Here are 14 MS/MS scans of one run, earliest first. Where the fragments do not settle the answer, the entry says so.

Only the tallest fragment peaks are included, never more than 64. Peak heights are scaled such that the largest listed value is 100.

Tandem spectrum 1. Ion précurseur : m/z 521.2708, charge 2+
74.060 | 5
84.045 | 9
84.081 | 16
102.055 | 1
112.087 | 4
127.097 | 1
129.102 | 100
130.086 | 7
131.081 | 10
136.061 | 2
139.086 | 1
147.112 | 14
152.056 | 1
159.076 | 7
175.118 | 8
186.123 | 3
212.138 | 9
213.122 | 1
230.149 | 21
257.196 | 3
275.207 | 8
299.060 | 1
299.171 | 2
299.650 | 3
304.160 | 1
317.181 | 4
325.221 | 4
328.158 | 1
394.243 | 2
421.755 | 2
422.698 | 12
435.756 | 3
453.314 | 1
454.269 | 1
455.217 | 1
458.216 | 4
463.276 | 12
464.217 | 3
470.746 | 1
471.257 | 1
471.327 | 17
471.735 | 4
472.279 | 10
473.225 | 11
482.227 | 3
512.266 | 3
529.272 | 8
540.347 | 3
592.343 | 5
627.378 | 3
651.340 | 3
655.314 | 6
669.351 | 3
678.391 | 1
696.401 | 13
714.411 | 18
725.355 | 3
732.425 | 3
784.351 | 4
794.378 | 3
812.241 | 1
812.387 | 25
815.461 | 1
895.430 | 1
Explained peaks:
| m/z | ion |
|---|---|
| 147.112 | y1 |
| 275.207 | y2 |
| 471.327 | y4 |
| 725.355 | y6 |
| 812.387 | y7 |
| 470.746 | y8^2 |
| 230.149 | b2 |
| 317.181 | b3 |
| 895.430 | b8 |
| 129.102 | y1-H2O |
| 130.086 | y1-NH3 |
| 257.196 | y2-H2O |
| 453.314 | y4-H2O |
| 540.347 | y5-H3PO4 |
| 627.378 | y6-H3PO4 |
| 714.411 | y7-H3PO4 |
| 794.378 | y7-H2O |
| 421.755 | y8-H3PO4^2 |
| 212.138 | b2-H2O |
| 213.122 | b2-NH3 |
| 299.171 | b3-H2O |
| 669.351 | b7-H3PO4 |
| 74.060 | a1 |
| 472.279 | prec-H3PO4^2 |
| 512.266 | prec-H2O^2 |
| 325.221 | int PVK |
| 84.081 | imm(K-NH3) |
Match: TKSSS[Phospho]PVKK
Chance of being right: 95%

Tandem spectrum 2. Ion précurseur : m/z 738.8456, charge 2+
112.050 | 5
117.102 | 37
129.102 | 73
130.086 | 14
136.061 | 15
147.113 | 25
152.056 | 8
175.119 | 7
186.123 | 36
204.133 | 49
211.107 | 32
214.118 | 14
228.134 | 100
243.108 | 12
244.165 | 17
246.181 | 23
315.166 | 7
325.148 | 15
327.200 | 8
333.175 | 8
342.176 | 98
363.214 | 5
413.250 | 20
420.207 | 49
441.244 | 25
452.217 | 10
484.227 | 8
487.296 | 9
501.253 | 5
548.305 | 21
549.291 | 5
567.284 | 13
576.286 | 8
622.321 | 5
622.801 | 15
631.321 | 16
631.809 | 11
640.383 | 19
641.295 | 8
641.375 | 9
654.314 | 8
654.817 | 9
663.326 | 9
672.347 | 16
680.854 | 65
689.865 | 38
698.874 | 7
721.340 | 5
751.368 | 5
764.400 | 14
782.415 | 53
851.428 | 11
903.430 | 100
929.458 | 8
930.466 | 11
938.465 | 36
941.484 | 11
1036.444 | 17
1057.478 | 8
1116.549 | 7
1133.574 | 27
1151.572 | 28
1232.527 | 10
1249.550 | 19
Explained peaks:
| m/z | ion |
|---|---|
| 147.113 | y1 |
| 204.133 | y2 |
| 333.175 | y3 |
| 420.207 | y4 |
| 548.305 | y5 |
| 782.415 | y7 |
| 1036.444 | y9 |
| 1249.550 | y11 |
| 228.134 | b2 |
| 342.176 | b3 |
| 441.244 | b4 |
| 1057.478 | b9 |
| 129.102 | y1-H2O |
| 130.086 | y1-NH3 |
| 186.123 | y2-H2O |
| 315.166 | y3-H2O |
| 764.400 | y7-H2O |
| 851.428 | y8-H3PO4 |
| 938.465 | y9-H3PO4 |
| 1151.572 | y11-H3PO4 |
| 1232.527 | y11-NH3 |
| 576.286 | y11-H3PO4^2 |
| 211.107 | b2-NH3 |
| 325.148 | b3-NH3 |
| 413.250 | a4 |
| 214.118 | int NV |
| 243.108 | int QN |
| 363.214 | int PHK |
Match: VQNVSS[Phospho]PHKSEGK
Chance of being right: 95%

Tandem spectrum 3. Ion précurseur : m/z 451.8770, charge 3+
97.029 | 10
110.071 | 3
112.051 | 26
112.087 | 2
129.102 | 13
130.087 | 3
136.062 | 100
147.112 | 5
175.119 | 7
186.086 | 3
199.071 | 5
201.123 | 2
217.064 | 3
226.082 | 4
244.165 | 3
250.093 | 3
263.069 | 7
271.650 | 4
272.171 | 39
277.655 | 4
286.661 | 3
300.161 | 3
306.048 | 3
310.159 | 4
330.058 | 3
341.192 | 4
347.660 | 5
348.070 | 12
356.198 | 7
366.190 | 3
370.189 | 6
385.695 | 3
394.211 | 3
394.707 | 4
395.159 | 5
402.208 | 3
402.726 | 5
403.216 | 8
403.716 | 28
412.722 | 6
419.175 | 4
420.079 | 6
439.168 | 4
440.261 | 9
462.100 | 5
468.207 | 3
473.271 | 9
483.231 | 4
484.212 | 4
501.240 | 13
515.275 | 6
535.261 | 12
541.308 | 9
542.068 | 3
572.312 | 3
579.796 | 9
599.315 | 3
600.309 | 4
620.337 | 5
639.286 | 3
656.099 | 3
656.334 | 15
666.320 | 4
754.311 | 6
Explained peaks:
| m/z | ion |
|---|---|
| 147.112 | y1 |
| 473.271 | y4 |
| 754.311 | y7 |
| 501.240 | b4 |
| 600.309 | b5 |
| 129.102 | y1-H2O |
| 130.087 | y1-NH3 |
| 271.650 | y5-H3PO4^2 |
| 599.315 | y6-H3PO4 |
| 300.161 | y6-H3PO4^2 |
| 656.334 | y7-H3PO4 |
| 483.231 | b4-H2O |
| 484.212 | b4-NH3 |
| 572.312 | a5 |
| 112.087 | imm(R-NH3) |
Match: QRESVGGS[Phospho]PQTK
Chance of being right: 90%

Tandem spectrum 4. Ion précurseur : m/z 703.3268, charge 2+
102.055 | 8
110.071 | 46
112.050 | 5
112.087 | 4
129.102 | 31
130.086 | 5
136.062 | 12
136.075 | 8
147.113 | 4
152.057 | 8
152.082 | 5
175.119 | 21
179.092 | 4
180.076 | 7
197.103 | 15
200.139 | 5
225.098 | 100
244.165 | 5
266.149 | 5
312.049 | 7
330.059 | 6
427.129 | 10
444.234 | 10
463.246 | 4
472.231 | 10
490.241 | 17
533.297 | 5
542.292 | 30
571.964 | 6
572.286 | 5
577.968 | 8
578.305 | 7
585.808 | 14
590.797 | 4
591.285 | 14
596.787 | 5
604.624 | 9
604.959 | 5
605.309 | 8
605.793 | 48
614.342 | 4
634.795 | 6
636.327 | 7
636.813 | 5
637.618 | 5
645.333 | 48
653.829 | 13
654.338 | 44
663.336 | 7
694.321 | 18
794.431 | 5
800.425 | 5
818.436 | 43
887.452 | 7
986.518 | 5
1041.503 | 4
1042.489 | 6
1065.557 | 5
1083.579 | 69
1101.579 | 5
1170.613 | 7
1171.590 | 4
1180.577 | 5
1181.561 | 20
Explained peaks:
| m/z | ion |
|---|---|
| 175.119 | y1 |
| 533.297 | y4 |
| 818.436 | y7 |
| 1181.561 | y10 |
| 591.285 | y10^2 |
| 634.795 | y11^2 |
| 225.098 | b2 |
| 800.425 | y7-H2O |
| 887.452 | y8-H3PO4 |
| 444.234 | y8-H3PO4^2 |
| 986.518 | y9-H3PO4 |
| 1083.579 | y10-H3PO4 |
| 542.292 | y10-H3PO4^2 |
| 1170.613 | y11-H3PO4 |
| 585.808 | y11-H3PO4^2 |
| 490.241 | b5-H3PO4 |
| 197.103 | a2 |
| 654.338 | prec-H3PO4^2 |
| 694.321 | prec-H2O^2 |
| 102.055 | imm(E) |
| 110.071 | imm(H) |
| 112.087 | imm(R-NH3) |
Match: HSPVS[Phospho]PSTKTER
Chance of being right: 99%

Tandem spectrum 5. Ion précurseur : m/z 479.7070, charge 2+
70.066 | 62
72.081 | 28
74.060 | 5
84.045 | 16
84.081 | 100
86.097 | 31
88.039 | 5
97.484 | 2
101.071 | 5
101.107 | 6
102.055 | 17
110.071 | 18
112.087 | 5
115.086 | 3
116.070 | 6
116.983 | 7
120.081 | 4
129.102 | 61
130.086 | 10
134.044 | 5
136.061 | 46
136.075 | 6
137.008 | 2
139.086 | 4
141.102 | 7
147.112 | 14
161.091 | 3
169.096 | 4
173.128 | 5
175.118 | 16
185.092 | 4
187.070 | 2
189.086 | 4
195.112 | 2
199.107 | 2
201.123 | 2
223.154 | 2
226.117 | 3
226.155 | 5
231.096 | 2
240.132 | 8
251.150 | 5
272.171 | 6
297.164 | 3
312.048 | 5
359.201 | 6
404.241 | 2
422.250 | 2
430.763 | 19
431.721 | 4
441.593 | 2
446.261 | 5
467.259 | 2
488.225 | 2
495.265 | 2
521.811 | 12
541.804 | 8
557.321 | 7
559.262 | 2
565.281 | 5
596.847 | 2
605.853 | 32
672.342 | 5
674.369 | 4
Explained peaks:
| m/z | ion |
|---|---|
| 175.118 | y1 |
| 272.171 | y2 |
| 359.201 | y3 |
| 189.086 | b2 |
| 559.262 | y5-H3PO4 |
| 672.342 | y6-H3PO4 |
| 161.091 | a2 |
| 70.066 | imm(P) |
| 74.060 | imm(T) |
| 86.097 | imm(L/I) |
| 112.087 | imm(R-NH3) |
Match: STLS[Phospho]MSPR
Chance of being right: 90%

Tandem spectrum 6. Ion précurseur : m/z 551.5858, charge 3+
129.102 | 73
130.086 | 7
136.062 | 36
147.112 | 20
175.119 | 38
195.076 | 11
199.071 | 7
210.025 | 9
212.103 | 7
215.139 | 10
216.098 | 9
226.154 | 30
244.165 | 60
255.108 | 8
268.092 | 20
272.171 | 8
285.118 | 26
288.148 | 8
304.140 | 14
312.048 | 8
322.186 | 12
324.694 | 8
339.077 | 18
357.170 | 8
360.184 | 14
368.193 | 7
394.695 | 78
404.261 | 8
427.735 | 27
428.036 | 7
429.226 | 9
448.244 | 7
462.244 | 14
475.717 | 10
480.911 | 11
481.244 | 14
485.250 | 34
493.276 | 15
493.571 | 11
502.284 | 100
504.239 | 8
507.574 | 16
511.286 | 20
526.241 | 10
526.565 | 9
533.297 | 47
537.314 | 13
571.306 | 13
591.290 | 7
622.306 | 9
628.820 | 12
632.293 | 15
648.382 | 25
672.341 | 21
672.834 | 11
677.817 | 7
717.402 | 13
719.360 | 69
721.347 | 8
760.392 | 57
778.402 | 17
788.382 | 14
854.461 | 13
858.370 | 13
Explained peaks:
| m/z | ion |
|---|---|
| 175.119 | y1 |
| 404.261 | y3 |
| 648.382 | y5 |
| 324.694 | y5^2 |
| 212.103 | b2 |
| 717.402 | y6-H3PO4 |
| 854.461 | y7-H3PO4 |
| 427.735 | y7-H3PO4^2 |
| 571.306 | y10-H3PO4^2 |
| 628.820 | y11-H3PO4^2 |
| 672.341 | y12-H3PO4^2 |
| 195.076 | b2-NH3 |
Match: NPSDSTVHS[Phospho]PFTKR
Chance of being right: 99%

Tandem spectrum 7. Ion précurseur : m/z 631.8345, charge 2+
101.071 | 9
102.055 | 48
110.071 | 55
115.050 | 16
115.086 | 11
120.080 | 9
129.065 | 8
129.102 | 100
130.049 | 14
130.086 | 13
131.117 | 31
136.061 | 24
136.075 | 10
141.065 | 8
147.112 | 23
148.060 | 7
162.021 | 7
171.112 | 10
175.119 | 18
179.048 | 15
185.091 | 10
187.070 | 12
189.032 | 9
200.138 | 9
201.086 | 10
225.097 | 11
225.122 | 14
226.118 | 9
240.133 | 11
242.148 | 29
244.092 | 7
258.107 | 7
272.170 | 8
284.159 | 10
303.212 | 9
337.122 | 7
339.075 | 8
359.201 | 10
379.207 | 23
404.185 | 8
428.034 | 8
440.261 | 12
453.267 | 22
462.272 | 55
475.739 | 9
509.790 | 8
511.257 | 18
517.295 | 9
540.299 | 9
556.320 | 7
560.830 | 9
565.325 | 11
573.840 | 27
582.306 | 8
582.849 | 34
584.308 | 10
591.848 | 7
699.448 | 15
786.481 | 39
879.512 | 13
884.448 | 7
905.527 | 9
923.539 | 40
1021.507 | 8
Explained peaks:
| m/z | ion |
|---|---|
| 147.112 | y1 |
| 303.212 | y2 |
| 884.448 | y7 |
| 1021.507 | y8 |
| 511.257 | y8^2 |
| 242.148 | b2 |
| 379.207 | b3 |
| 129.102 | y1-H2O |
| 130.086 | y1-NH3 |
| 699.448 | y6-H3PO4 |
| 786.481 | y7-H3PO4 |
| 923.539 | y8-H3PO4 |
| 462.272 | y8-H3PO4^2 |
| 225.122 | b2-NH3 |
| 509.790 | b9-H3PO4^2 |
| 582.849 | prec-H3PO4^2 |
| 101.071 | imm(Q) |
| 110.071 | imm(H) |
Match: LQHSTS[Phospho]ILRK
Chance of being right: 60%
Next best: LQHST[Phospho]SILRK - 35%
The doubt is over which residue is modified.

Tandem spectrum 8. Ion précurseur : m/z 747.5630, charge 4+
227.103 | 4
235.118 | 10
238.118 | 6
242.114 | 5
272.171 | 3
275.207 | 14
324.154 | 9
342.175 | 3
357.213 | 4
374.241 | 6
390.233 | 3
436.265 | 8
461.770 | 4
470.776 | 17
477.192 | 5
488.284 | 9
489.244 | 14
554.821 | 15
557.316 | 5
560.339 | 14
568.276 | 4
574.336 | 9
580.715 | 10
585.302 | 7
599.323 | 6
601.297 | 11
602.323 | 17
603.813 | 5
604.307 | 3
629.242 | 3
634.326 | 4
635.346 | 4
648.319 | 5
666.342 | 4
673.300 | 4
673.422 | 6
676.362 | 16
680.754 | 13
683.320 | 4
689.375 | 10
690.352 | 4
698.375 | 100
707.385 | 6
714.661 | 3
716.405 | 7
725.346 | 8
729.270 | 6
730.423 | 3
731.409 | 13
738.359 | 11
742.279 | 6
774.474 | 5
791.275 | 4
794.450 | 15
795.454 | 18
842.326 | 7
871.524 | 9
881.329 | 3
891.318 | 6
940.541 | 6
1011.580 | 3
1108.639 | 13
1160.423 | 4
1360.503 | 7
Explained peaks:
| m/z | ion |
|---|---|
| 275.207 | y2 |
| 390.233 | y3 |
| 560.339 | y5 |
| 673.422 | y6 |
| 774.474 | y7 |
| 871.524 | y8 |
| 436.265 | y8^2 |
| 603.813 | y11^2 |
| 881.329 | b8 |
| 891.318 | b16^2 |
| 940.541 | y9-H3PO4 |
| 470.776 | y9-H3PO4^2 |
| 1011.580 | y10-H3PO4 |
| 1108.639 | y11-H3PO4 |
| 554.821 | y11-H3PO4^2 |
| 1360.503 | b13-H3PO4 |
| 680.754 | b13-H3PO4^2 |
| 842.326 | b16-H3PO4^2 |
| 324.154 | int PPE |
| 357.213 | int LDK |
Match: AEPHSEDDSHDAS[Phospho]PPEPAS[Phospho]PTIGLDKK
Chance of being right: 75%
Next best: AEPHSEDDS[Phospho]HDASPPEPAS[Phospho]PTIGLDKK - 10%
The doubt is over which residue is modified.

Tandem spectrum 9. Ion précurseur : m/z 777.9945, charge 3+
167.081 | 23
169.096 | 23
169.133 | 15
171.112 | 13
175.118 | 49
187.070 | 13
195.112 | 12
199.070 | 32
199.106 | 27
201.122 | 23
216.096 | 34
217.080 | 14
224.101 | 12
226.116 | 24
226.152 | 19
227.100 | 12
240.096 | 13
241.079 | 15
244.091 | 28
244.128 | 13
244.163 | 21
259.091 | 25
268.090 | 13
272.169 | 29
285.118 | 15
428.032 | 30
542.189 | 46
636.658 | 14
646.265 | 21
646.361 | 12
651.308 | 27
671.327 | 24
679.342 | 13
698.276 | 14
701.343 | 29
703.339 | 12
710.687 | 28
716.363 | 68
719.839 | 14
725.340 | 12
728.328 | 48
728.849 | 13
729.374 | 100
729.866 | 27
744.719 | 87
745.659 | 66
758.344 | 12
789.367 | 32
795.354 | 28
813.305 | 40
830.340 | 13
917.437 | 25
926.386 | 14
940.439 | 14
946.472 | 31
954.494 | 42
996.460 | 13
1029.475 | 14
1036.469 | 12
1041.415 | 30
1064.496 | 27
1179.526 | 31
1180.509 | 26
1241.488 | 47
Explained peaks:
| m/z | ion |
|---|---|
| 175.118 | y1 |
| 789.367 | y6 |
| 917.437 | y7 |
| 1064.496 | y8 |
| 1179.526 | y9 |
| 217.080 | b2 |
| 646.265 | b6 |
| 199.070 | b2-H2O |
| 830.340 | b8-H3PO4 |
Match: TDRGTDDS[Phospho]PKDFQEDLQER
Chance of being right: 85%
Next best: other - 15%

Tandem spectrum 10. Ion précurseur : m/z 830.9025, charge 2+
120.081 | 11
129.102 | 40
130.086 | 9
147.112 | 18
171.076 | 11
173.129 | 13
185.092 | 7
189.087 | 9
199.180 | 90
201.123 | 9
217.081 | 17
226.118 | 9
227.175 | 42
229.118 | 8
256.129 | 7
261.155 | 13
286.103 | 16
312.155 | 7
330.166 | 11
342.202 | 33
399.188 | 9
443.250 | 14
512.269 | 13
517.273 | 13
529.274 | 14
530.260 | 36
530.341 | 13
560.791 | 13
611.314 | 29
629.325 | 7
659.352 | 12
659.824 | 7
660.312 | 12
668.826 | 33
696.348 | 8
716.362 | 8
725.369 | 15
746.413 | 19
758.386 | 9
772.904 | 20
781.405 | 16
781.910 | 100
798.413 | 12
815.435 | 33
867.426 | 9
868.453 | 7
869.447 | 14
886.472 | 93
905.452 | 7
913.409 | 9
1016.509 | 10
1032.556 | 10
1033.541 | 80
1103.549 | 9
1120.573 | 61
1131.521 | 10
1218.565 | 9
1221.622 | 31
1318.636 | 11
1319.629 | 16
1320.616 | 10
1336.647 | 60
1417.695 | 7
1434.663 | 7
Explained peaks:
| m/z | ion |
|---|---|
| 147.112 | y1 |
| 261.155 | y2 |
| 530.341 | y4 |
| 746.413 | y6 |
| 913.409 | y7 |
| 1131.521 | y9 |
| 227.175 | b2 |
| 342.202 | b3 |
| 443.250 | b4 |
| 129.102 | y1-H2O |
| 130.086 | y1-NH3 |
| 815.435 | y7-H3PO4 |
| 886.472 | y8-H3PO4 |
| 1033.541 | y9-H3PO4 |
| 517.273 | y9-H3PO4^2 |
| 1120.573 | y10-H3PO4 |
| 560.791 | y10-H3PO4^2 |
| 1221.622 | y11-H3PO4 |
| 611.314 | y11-H3PO4^2 |
| 1336.647 | y12-H3PO4 |
| 668.826 | y12-H3PO4^2 |
| 725.369 | y13-H3PO4^2 |
| 512.269 | b5-H2O |
| 199.180 | a2 |
| 781.910 | prec-H3PO4^2 |
| 171.076 | int TS-H2O |
| 189.087 | int TS |
| 201.123 | int LD-CO |
| 217.081 | int DT |
| 229.118 | int LD |
| 312.155 | int LDT-H2O |
| 330.166 | int LDT |
| 120.081 | imm(F) |
Match: LLDTSFAS[Phospho]SERLNK
Chance of being right: 98%

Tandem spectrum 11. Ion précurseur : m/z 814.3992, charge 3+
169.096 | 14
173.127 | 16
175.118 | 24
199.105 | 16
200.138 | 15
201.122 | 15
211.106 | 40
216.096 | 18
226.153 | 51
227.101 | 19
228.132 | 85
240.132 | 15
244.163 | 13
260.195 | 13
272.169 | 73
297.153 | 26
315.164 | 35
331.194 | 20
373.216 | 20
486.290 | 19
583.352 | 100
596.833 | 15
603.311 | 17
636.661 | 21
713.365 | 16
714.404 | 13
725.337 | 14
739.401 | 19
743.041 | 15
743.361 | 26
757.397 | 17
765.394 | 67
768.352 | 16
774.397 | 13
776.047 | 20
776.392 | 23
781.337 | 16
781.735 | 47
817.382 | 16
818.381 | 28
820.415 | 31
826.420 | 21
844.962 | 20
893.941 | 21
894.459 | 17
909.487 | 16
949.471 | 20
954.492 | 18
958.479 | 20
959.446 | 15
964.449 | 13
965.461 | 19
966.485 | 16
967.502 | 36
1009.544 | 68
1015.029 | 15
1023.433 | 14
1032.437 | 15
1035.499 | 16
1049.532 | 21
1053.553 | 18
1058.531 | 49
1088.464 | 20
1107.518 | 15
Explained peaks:
| m/z | ion |
|---|---|
| 175.118 | y1 |
| 272.169 | y2 |
| 373.216 | y3 |
| 583.352 | y5 |
| 1107.518 | y19^2 |
| 228.132 | b2 |
| 315.164 | b3 |
| 596.833 | y11-H3PO4^2 |
| 958.479 | y17-H3PO4^2 |
| 1058.531 | y19-H3PO4^2 |
| 211.106 | b2-NH3 |
| 297.153 | b3-H2O |
| 725.337 | b7-H2O |
| 967.502 | b9-NH3 |
| 1053.553 | b10-H3PO4 |
| 200.138 | a2 |
| 781.735 | prec-H3PO4^3 |
| 173.127 | int SL-CO |
| 199.105 | int TP |
| 201.122 | int SL |
| 216.096 | int QS |
| 226.153 | int PK |
Match: VQSLEGEKLS[Phospho]PKSDIS[Phospho]PLTPR
Chance of being right: 80%
Next best: VQSLEGEKLS[Phospho]PKS[Phospho]DISPLTPR - 15%
The doubt is over which residue is modified.

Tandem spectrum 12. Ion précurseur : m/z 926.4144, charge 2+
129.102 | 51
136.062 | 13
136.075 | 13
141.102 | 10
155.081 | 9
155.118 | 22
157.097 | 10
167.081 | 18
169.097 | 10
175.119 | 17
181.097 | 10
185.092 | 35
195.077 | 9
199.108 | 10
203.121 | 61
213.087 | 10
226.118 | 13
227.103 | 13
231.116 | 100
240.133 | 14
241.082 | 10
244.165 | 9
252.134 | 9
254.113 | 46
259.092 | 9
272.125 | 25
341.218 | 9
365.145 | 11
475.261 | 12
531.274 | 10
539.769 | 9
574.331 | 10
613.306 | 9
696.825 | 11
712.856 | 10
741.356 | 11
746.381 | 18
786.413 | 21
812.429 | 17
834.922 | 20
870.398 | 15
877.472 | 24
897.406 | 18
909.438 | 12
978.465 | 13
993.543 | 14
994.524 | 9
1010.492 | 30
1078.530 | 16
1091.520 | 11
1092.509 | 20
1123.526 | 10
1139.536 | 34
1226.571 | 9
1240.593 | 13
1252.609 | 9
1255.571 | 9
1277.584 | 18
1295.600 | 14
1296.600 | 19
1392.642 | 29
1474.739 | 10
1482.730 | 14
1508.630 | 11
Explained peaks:
| m/z | ion |
|---|---|
| 1508.630 | y13 |
| 231.116 | b2 |
| 1240.593 | b11 |
| 1482.730 | b13 |
| 185.092 | y2-H3PO4 |
| 272.125 | y3-H3PO4 |
| 203.121 | a2 |
| 741.356 | int PHTEYI |
| 136.075 | imm(Y) |
Match: VMIPTAPHTEYIESS[Phospho]P
Chance of being right: 85%
Next best: VMIPTAPHTEYIES[Phospho]SP - 5%
The doubt is over which residue is modified.

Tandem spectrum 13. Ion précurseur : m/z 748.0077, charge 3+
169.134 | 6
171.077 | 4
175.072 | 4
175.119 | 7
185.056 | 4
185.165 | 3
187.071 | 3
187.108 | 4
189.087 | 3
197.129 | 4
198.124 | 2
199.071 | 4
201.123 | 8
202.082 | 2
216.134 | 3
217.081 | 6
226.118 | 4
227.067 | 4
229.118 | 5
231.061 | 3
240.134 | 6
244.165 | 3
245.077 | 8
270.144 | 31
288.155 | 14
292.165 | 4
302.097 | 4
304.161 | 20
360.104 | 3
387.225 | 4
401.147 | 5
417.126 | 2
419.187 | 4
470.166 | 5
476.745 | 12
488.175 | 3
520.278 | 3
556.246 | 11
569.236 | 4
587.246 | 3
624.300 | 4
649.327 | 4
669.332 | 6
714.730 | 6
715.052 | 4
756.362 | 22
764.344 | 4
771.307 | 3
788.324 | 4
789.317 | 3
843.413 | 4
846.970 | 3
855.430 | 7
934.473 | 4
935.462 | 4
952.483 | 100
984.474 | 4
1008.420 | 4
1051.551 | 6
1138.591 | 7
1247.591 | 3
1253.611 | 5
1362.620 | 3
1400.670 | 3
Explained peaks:
| m/z | ion |
|---|---|
| 175.119 | y1 |
| 304.161 | y2 |
| 419.187 | y3 |
| 556.246 | y4 |
| 669.332 | y5 |
| 756.362 | y6 |
| 855.430 | y7 |
| 952.483 | y8 |
| 476.745 | y8^2 |
| 1051.551 | y9 |
| 1138.591 | y10 |
| 1253.611 | y11 |
| 1400.670 | y12 |
| 175.072 | b2 |
| 288.155 | b3 |
| 387.225 | b4 |
| 934.473 | y8-H2O |
| 935.462 | y8-NH3 |
| 270.144 | b3-H2O |
| 169.134 | int VP-CO |
| 187.108 | int SV |
| 197.129 | int VP |
| 201.123 | int SI |
| 202.082 | int NS |
| 217.081 | int DE-CO |
| 227.067 | int DE-H2O |
| 245.077 | int DE |
| 649.327 | int PVSLHD |
Match: SSIVS[Phospho]NSSFDSVPVSLHDER
Chance of being right: 40%
Next best: SSIVSNS[Phospho]SFDSVPVSLHDER - 35%; SSIVSNSS[Phospho]FDSVPVSLHDER - 25%
The doubt is over which residue is modified.

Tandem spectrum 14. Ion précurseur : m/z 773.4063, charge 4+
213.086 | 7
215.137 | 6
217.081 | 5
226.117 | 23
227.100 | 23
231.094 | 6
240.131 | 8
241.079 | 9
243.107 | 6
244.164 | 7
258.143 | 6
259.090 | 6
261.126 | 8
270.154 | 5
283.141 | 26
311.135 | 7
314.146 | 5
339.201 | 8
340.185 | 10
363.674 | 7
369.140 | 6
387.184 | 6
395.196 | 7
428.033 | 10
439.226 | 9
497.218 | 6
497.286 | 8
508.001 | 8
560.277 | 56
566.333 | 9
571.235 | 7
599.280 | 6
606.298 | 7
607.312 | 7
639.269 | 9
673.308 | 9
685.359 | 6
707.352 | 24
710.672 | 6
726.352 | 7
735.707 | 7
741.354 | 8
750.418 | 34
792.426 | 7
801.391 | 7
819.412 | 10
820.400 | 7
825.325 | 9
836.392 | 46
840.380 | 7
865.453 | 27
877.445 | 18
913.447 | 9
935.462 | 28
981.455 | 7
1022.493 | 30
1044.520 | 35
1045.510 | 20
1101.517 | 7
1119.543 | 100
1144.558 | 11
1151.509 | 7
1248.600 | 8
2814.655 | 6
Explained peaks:
| m/z | ion |
|---|---|
| 606.298 | y5 |
| 707.352 | y6 |
| 836.392 | y7 |
| 935.462 | y8 |
| 1022.493 | y9 |
| 1119.543 | y10 |
| 560.277 | y10^2 |
| 1248.600 | y11 |
| 566.333 | b5 |
| 1044.520 | b9 |
| 750.418 | b13^2 |
| 865.453 | b15^2 |
| 258.143 | y2-H2O |
| 387.184 | y3-NH3 |
| 1101.517 | y10-H2O |
| 685.359 | b12-NH3^2 |
| 792.426 | b14-NH3^2 |
| 213.086 | int TE-H2O |
| 215.137 | int IT |
| 226.117 | int PQ |
| 227.100 | int EP |
| 231.094 | int TE |
| 339.201 | int PQI |
| 340.185 | int IEP |
Match: RAPQITT[Phospho]PVKITLTEIEPSVETTTQEK
Chance of being right: 75%
Next best: RAPQIT[Phospho]TPVKITLTEIEPSVETTTQEK - 15%
The doubt is over which residue is modified.

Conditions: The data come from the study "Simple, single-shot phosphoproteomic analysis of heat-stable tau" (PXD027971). The study covers Macaca mulatta and Rattus norvegicus. Sample conditions: material: dorsolateral prefrontal cortex; time: 25.3 years of age; age group: aged; extract: heat-stable fraction, TiO2 phosphopeptide enrichment. The peptides result from digestion with trypsin. Run on Q Exactive.